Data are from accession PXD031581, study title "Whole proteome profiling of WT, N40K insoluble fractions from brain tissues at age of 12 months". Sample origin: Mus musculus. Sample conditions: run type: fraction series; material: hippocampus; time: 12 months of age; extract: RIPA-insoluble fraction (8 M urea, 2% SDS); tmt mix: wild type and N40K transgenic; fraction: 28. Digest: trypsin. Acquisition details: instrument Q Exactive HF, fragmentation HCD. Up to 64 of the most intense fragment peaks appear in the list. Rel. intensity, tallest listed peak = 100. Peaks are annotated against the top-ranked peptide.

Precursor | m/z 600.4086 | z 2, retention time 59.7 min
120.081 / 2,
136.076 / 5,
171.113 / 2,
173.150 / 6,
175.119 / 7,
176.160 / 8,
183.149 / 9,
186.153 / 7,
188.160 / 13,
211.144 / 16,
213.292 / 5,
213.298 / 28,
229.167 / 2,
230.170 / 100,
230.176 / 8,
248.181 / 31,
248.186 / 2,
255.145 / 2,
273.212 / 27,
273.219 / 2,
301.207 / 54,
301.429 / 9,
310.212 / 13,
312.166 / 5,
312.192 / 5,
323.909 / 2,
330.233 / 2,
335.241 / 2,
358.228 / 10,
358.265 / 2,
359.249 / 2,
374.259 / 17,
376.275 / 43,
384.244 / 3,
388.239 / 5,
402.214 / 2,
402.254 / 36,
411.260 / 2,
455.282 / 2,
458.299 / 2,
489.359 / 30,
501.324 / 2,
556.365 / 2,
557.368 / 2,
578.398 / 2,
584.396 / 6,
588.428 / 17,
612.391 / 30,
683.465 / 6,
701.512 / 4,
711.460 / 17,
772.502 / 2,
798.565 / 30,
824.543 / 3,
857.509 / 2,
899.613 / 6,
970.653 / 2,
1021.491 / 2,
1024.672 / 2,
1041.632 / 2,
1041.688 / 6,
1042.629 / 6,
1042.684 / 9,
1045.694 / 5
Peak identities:
y1 +K(+229.16) 376.275
y2 +L 489.359
y3 +V 588.428
y4 +L 701.512
y5 +P 798.565
y6 +T 899.613
b1 +(+229.16)-A 301.207
b2 +T 402.254
b4 +PL 612.391
b5 +V 711.460
b6 +L 824.543
y1-H2O 358.265
y1-NH3 359.249
b2-H2O 384.244
a1 273.212
a2 374.259
a4 584.396
a5 683.465
int PL-CO 183.149
int PL 211.144
int PLV 310.212
int TPL 312.192
int TPLV 411.260
whole tag 230.170
Plausible peptides: {"(+229.16)-ATPLVLK(+229.16)": 0.99}
Chemical formula: C51[13C]8H104N10[15N]2O13; Theoretical neutral mass: 1198.8055 Da; Bonds covered: 6 of 6; Protein: Ectonucleoside triphosphate diphosphohydrolase 6 (Entpd6, Q3U0P5); Position in protein: 146-152; Taxon: Mus musculus; Neutral mass: 1198.803 Da; Residues the ladder does not order: none